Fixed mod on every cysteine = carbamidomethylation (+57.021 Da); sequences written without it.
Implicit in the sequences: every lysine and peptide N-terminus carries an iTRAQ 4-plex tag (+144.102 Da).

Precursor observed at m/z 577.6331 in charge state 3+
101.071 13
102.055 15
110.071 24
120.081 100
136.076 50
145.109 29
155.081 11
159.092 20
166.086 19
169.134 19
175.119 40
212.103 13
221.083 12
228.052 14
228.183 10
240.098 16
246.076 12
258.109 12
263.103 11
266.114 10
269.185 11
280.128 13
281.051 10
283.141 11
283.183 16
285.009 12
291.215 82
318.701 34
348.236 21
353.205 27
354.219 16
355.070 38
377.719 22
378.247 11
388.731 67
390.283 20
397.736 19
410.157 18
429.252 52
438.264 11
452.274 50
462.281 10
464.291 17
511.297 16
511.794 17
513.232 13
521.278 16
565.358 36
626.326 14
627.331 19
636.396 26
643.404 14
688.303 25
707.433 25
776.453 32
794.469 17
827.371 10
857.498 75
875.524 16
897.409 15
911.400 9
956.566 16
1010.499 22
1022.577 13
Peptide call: AHVLAASVEQATENF
Estimated probability: 99%
Formula: C73[13C]3H119N20[15N]O25
Error: +1.0 ppm
Protein: Catenin alpha-1 (Ctnna1, P26231)
Residues: 58-72
Species: Mus musculus
Neutral mass: 1729.877 Da
Peptide ends: one end was not made by the enzyme
Stretches of unproven order: A1-H2, V8-E9, Q10-E13
Ions assigned:
101.071 → imm(Q)
102.055 → imm(E)
110.071 → imm(H)
120.081 → imm(F)
145.109 → whole tag
166.086 → y1
263.103 → y2-NH3
280.128 → y2
283.183 → b4^2+
318.701 → b5^2+
353.205 → b2
354.219 → b6^2+
388.731 → b7-H2O^2+
397.736 → b7^2+
438.264 → b8-H2O^2+
452.274 → b3
511.794 → b9^2+
565.358 → b4
636.396 → b5
707.433 → b6
776.453 → b7-H2O
794.469 → b7
875.524 → b8-H2O
1022.577 → b9

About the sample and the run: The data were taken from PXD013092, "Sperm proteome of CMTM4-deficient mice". Origin (species): Mus musculus. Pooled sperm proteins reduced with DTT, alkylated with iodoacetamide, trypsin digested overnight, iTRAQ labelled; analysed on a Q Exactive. Conditions of this sample: material: sperm; itraq mix: Cmtm4 knockout and wild type. Protease: trypsin. The measurements were made on Q Exactive.